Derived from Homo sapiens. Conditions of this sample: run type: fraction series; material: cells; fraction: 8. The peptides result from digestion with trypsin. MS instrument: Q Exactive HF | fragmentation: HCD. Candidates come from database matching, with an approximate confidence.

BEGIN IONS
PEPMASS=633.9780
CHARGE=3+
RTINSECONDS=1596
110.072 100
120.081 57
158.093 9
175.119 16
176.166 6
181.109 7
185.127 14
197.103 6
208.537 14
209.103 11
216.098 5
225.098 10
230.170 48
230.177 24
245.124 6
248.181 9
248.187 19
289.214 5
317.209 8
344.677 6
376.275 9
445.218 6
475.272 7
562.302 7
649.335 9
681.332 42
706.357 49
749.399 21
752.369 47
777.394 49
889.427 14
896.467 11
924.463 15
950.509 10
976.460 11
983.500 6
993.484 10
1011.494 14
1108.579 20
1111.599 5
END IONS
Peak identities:
m/z 175.119: y1
m/z 681.332: y6
m/z 752.369: y7
m/z 889.427: y8
m/z 445.218: y8++
m/z 976.460: y9
m/z 475.272: b3
m/z 562.302: b4
m/z 649.335: b5
m/z 706.357: b6
m/z 777.394: b7
m/z 924.463: b8
m/z 1011.494: b9
m/z 158.093: y1-NH3
m/z 245.124: y2-NH3
m/z 993.484: b9-H2O
m/z 749.399: a7
m/z 896.467: a8
m/z 983.500: a9
m/z 181.109: int(HA-CO)
m/z 197.103: int(SH-CO)
m/z 209.103: int(HA)
m/z 216.098: int(SQ)
m/z 225.098: int(SH)
m/z 110.072: immonium H
m/z 120.081: immonium F
m/z 230.170: cleaved tag
Peptide matches:
* [+229.1629]-STGSSGAFSHAGSQFSR [0.99]
PTMs: a TMT 6/10/11-plex tag on the N-terminus
Share of listed intensity explained: 80%
Cleavages seen: 10 of 16
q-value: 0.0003
Protein: Myelin regulatory factor (MYRF, Q9Y2G1)
Position in protein: 717-733